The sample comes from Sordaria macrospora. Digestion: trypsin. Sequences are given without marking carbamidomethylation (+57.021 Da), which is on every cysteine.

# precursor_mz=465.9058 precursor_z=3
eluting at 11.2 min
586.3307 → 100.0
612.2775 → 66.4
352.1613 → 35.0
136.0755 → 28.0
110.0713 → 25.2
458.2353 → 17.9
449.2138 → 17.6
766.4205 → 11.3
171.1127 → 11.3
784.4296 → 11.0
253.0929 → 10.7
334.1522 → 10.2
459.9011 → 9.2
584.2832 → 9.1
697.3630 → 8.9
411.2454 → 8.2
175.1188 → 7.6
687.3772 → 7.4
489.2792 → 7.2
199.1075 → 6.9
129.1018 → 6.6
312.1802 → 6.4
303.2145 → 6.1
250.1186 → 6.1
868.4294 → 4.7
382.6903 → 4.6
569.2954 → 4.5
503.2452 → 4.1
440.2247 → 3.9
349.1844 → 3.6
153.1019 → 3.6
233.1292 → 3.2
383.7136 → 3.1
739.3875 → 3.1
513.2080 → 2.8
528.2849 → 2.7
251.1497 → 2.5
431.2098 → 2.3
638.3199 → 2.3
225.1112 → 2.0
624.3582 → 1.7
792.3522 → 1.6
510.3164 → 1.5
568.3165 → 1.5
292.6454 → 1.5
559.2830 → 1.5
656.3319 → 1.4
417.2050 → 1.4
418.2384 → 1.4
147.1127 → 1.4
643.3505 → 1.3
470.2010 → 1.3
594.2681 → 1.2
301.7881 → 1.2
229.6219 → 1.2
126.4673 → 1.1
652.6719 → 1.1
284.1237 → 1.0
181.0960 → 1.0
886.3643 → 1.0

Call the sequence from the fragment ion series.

Precursor m/z 465.9058, charge 3+, neutral mass 1394.696 Da.

y series, read from the C-terminus, beginning at water plus a proton (19.018):
y1 147.1127: +128.0949 = K
y2 303.2145: +156.1018 = R
y3 418.2384: +115.0239 = D
y4 489.2792: +71.0408 = A
y5 586.3307: +97.0515 = P
y6 687.3772: +101.0465 = T
y7 784.4296: +97.0524 = P
What remains between the final y ion and the whole peptide (MH+)? 611.27 = a stretch that the mass alone does not identify

b ions, from the N-terminus, starting at a proton (1.007):
b2 253.0929: +252.0856 = a gap that fits D + H (order open)
b3 352.1613: +99.0684 = V
b4 449.2138: +97.0525 = P
b5 612.2775: +163.0637 = Y

Sequence with mass gaps: [252.0856]VPYPTPADRK.

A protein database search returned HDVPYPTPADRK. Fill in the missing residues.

252.0856: HD, 252.086 by calculation
The peptide's calculated mass is 1394.694 Da.

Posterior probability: 99%
Fragment annotation:
110.0713	imm H
129.1018	y1-H2O
136.0755	imm Y
147.1127	y1
171.1127	internal PT-CO
181.0960	internal PT-H2O
199.1075	internal PT
225.1112	b4^2
253.0929	b2
284.1237	internal PAD
303.2145	y2
334.1522	b3-H2O
352.1613	b3
383.7136	y7-H2O^2
418.2384	y3
440.2247	internal PADR
449.2138	b4
459.9011	precursor-H2O^3
489.2792	y4
568.3165	y5-H2O
584.2832	a5
586.3307	y5
594.2681	b5-H2O
612.2775	b5
687.3772	y6
766.4205	y7-H2O
784.4296	y7